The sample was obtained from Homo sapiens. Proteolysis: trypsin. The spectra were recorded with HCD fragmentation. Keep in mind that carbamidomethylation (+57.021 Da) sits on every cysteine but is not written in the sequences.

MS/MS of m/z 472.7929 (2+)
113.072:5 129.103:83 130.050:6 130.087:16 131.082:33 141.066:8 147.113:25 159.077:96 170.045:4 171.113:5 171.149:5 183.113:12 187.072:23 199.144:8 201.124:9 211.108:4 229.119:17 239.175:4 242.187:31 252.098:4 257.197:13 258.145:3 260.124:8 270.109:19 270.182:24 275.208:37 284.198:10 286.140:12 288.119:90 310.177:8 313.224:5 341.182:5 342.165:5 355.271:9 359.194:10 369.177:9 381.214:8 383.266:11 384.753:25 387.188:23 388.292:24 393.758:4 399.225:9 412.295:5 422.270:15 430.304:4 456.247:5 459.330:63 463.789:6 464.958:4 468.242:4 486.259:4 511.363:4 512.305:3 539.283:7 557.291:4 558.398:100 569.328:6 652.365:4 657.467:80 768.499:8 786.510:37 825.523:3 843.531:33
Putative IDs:
  TGEVVALKK | 0.98
PTMs: none
Calculated monoisotopic mass: 943.5702 Da
Precursor error: +1.1 ppm
Explained intensity: 92%
Identified fragments: y5 = 558.398, b2 = 159.077, b3 = 288.119, y1-H2O = 129.103, y6 = 657.467, y4 = 459.330, y2 = 275.208, y7 = 786.510, a2 = 131.082, y8 = 843.531, int LK = 242.187, y7-H2O^2 = 384.753, y1 = 147.113, int VVA = 270.182, y3 = 388.292, b4 = 387.188, int GE = 187.072, b3-H2O = 270.109, int EV = 229.119, y1-NH3 = 130.087, y8^2 = 422.270, y2-H2O = 257.197, int GEV = 286.140, int VVAL = 383.266, a4 = 359.194, int VAL = 284.198, b4-H2O = 369.177, int EVVA = 399.225, int EV-CO = 201.124, b2-H2O = 141.066, a3 = 260.124, int VV = 199.144, y7-H2O = 768.499, b6-H2O = 539.283, parent-H2O^2 = 463.789, int VV-CO = 171.149, int ALK = 313.224, int VALK = 412.295, int VA = 171.113, b6 = 557.291, b5-H2O = 468.242, y7^2 = 393.758, b7-H2O = 652.365, b5 = 486.259, int EV-H2O = 211.108, y8-H2O = 825.523